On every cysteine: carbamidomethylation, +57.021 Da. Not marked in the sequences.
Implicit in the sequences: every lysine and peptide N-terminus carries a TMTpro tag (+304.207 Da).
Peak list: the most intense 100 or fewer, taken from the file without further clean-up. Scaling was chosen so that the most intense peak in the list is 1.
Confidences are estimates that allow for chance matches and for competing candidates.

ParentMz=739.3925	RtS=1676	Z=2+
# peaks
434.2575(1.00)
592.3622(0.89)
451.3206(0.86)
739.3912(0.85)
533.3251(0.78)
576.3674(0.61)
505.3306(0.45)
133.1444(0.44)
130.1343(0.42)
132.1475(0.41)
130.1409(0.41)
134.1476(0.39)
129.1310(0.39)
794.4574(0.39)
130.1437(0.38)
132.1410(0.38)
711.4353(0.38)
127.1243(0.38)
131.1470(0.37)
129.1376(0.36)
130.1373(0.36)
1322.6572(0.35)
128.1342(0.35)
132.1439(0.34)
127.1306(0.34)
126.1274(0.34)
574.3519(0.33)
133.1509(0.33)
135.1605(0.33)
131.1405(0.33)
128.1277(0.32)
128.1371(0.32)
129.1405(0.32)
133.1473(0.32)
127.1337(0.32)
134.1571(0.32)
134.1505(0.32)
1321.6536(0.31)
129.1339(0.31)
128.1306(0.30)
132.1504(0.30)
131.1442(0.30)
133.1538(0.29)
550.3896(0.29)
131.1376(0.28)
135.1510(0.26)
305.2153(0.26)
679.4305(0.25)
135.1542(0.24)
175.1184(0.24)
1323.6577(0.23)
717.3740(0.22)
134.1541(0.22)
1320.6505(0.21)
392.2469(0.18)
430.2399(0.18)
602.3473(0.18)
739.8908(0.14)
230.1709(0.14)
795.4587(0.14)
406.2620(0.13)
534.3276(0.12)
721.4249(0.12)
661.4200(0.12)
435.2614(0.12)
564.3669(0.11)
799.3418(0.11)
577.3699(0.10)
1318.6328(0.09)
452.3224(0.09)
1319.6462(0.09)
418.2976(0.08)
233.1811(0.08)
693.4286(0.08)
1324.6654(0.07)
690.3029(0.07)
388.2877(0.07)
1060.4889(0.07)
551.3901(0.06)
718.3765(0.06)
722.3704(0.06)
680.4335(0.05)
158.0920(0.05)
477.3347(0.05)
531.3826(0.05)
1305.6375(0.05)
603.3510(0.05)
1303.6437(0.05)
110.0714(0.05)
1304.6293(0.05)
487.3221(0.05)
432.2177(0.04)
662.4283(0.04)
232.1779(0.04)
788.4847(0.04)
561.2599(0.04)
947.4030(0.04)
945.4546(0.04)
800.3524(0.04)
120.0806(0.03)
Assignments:
| m/z | ion |
|---|---|
| 175.1184 | y1 +R |
| 432.2177 | y3 +QE |
| 561.2599 | y4 +E |
| 690.3029 | y5 +E |
| 947.4030 | y7 +QE |
| 1060.4889 | y8 +L |
| 418.2976 | b1 +L |
| 531.3826 | b2 +L |
| 788.4847 | b4 +QE |
| 158.0920 | y1-NH3 |
| 739.3912 | prec^2 |
| 305.2153 | whole tag |
| 126.1274 | reporter |
| 127.1243 | reporter |
| 127.1306 | reporter |
| 127.1337 | reporter |
| 128.1277 | reporter |
| 128.1306 | reporter |
| 128.1342 | reporter |
| 128.1371 | reporter |
| 129.1310 | reporter |
| 129.1339 | reporter |
| 129.1376 | reporter |
| 129.1405 | reporter |
| 130.1343 | reporter |
| 130.1373 | reporter |
| 130.1409 | reporter |
| 130.1437 | reporter |
| 131.1376 | reporter |
| 131.1405 | reporter |
| 131.1442 | reporter |
| 131.1470 | reporter |
| 132.1410 | reporter |
| 132.1439 | reporter |
| 132.1475 | reporter |
| 132.1504 | reporter |
| 133.1444 | reporter |
| 133.1473 | reporter |
| 133.1509 | reporter |
| 133.1538 | reporter |
| 134.1476 | reporter |
| 134.1505 | reporter |
| 134.1541 | reporter |
| 134.1571 | reporter |
| 135.1510 | reporter |
| 135.1542 | reporter |
| 135.1605 | reporter |
| 739.8908 | prec^2+i |
Leading candidate: LLQEEEQER
Conf.: good, 90%
Elemental formula: C56[13C]7H105N15[15N]2O23
Theoretical neutral mass: 1476.7745 Da
Error: -2.7 ppm
Matched intensity: 56%
Cleavages seen: 6 of 8
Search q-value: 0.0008
Protein's organism: Homo sapiens
Residues the ladder does not order: Q3-E4, Q7-E8

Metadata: The biological material was derived from Homo sapiens. Sample conditions: material: cells. Digest: trypsin. The data were collected using HCD fragmentation.